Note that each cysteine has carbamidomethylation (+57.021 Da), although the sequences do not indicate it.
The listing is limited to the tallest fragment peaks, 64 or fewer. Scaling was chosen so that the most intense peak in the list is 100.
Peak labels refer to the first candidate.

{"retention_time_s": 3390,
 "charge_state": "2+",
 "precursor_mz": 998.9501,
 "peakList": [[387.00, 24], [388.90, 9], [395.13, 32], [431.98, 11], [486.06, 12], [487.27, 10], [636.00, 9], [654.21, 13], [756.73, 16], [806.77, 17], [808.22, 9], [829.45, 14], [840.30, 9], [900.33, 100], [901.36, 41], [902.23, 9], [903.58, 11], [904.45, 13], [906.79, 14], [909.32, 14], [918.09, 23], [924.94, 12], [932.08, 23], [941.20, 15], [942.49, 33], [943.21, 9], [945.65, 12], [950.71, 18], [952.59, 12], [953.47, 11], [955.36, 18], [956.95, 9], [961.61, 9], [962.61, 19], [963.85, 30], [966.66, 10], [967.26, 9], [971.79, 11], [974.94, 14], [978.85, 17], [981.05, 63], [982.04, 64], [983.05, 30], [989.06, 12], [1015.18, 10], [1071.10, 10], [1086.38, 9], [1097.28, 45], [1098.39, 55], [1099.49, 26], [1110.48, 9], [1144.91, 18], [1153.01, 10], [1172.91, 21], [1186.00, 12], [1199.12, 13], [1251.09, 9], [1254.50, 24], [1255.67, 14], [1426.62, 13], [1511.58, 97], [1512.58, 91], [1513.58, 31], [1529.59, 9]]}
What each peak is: 387.00 b3; 486.06 b4; 840.30 b7; 900.33 y9; 901.36 y9 M+1; 1086.38 y11; 1097.28 b10; 1254.50 y13; 1255.67 y13 M+1; 1511.58 y15; 1512.58 y15 M+1
Leading candidate: PECVPCPAADPCAPSAGIK
Assignment confidence: high
Modifications: only the fixed ones
Calculated monoisotopic mass: 1995.8853 Da
Mass error: +0.2 ppm
Backbone bonds with an ion: 6 of 18
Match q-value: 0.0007
Measured neutral mass: 1995.886 Da
Residues whose order the peaks leave open: P1-C3, P5-C6, A9-D10, P11-K19

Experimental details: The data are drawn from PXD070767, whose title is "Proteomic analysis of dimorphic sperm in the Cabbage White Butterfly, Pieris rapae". Organism(s): Pieris rapae rapae. Sample conditions: health: wild-caught adult male. Digestion: trypsin. Instrument: Orbitrap Fusion Lumos, CID. Low-resolution MS/MS; allow 0.5 m/z on fragment masses.